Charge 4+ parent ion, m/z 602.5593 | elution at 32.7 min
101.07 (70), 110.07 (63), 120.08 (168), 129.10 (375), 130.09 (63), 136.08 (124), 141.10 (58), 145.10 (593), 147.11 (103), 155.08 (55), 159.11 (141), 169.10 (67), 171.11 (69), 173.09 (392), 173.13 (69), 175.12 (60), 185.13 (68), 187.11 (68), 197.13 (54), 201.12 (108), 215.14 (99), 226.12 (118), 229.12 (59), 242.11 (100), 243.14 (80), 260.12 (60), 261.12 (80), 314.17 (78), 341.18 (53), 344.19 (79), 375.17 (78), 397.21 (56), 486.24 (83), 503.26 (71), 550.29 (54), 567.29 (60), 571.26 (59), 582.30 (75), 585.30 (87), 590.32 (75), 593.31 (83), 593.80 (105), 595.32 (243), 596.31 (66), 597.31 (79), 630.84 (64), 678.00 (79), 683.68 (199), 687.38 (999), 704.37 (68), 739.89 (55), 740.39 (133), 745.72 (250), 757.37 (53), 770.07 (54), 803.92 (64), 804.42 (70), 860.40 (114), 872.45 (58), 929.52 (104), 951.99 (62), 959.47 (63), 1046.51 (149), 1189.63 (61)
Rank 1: TASVFGTHQAFAPYNKPSLSGAR 99%
Molecular formula: C108H163N31O32 | Calculated monoisotopic mass: 2406.2080 Da | Backbone bonds with an ion: 13 of 22 | Observed mass: 2406.208 Da
Annotation:
101.07 70 immonium Q
110.07 63 immonium H
120.08 168 immonium F
129.10 375 unassigned
130.09 63 unassigned
136.08 124 immonium Y
141.10 58 int. AP-CO
145.10 593 a2
147.11 103 unassigned
155.08 55 b2-H2O
159.11 141 int. SV-CO
169.10 67 int. AP
171.11 69 unassigned
173.09 392 b2
173.13 69 int. SL-CO
175.12 60 y1
185.13 68 unassigned
187.11 68 int. SV
197.13 54 unassigned
201.12 108 int. SL
215.14 99 unassigned
226.12 118 unassigned
229.12 59 unassigned
242.11 100 b3-H2O
243.14 80 y5-H2O++
260.12 60 b3
261.12 80 int. PY
314.17 78 unassigned
341.18 53 b4-H2O
344.19 79 y7++
375.17 78 int. PYN
397.21 56 y11+++
486.24 83 unassigned
503.26 71 int. PYNK
550.29 54 unassigned
567.29 60 unassigned
571.26 59 unassigned
582.30 75 unassigned
585.30 87 unassigned
590.32 75 y6
593.31 83 unassigned
593.80 105 unassigned
595.32 243 y11++
596.31 66 unassigned
597.31 79 unassigned
630.84 64 y12++
678.00 79 unassigned
683.68 199 y19+++
687.38 999 y7
704.37 68 y13++
739.89 55 y14++
740.39 133 unassigned
745.72 250 y21+++
757.37 53 unassigned
770.07 54 unassigned
803.92 64 y15++
804.42 70 y15++ M+1
860.40 114 unassigned
872.45 58 y16++
929.52 104 y9
951.99 62 unassigned
959.47 63 unassigned
1046.51 149 unassigned
1189.63 61 y11

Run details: Recorded for this sample: run type: standard. Note that fragmentation was by HCD. Sample: chemically synthesised peptides.